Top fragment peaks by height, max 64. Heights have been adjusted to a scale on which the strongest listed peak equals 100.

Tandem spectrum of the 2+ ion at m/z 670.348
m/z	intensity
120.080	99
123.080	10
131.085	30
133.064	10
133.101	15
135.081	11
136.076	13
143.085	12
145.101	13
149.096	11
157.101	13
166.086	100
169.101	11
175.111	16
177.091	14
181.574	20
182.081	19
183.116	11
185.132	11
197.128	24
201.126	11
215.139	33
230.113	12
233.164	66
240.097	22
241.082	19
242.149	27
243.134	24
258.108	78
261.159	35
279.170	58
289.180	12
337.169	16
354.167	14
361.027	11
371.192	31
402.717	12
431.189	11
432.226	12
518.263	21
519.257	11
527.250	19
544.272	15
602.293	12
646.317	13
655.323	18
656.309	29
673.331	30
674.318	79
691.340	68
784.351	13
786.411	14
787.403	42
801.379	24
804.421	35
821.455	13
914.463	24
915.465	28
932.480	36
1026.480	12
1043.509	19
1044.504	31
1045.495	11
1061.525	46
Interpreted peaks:
| m/z | ion |
|---|---|
| 120.08 | Imm-F |
| 166.09 | y1 |
| 215.14 | int(EL-CO) |
| 230.11 | int(QE-CO) |
| 233.16 | a2 |
| 240.10 | int(QE-H2O) |
| 242.15 | int(IQ) |
| 243.13 | int(EL) |
| 258.11 | int(QE) |
| 261.16 | b2 |
| 279.17 | y2 |
| 371.19 | int(IQE) |
| 432.23 | b4 |
| 518.26 | y4-H2O |
| 519.26 | b5 |
| 602.29 | b6-H2O |
| 673.33 | b7-H2O |
| 674.32 | b7-NH3 |
| 691.34 | b7 |
| 786.41 | b8-H2O |
| 787.40 | b8-NH3 |
| 804.42 | b8 |
| 914.46 | b9-H2O |
| 915.47 | b9-NH3 |
| 932.48 | b9 |
| 1043.51 | b10-H2O |
| 1044.50 | b10-NH3 |
| 1061.53 | b10 |
Rank 1: FIGNSTAIQELF
Estimated probability: 99%
Share of listed intensity explained: 67%; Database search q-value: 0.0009; Peptide ends: one end was not made by the enzyme

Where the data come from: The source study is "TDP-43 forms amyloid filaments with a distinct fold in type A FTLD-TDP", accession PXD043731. Source organism: Homo sapiens. The proteins underwent chymotrypsin digestion. Setup: Orbitrap Eclipse, HCD.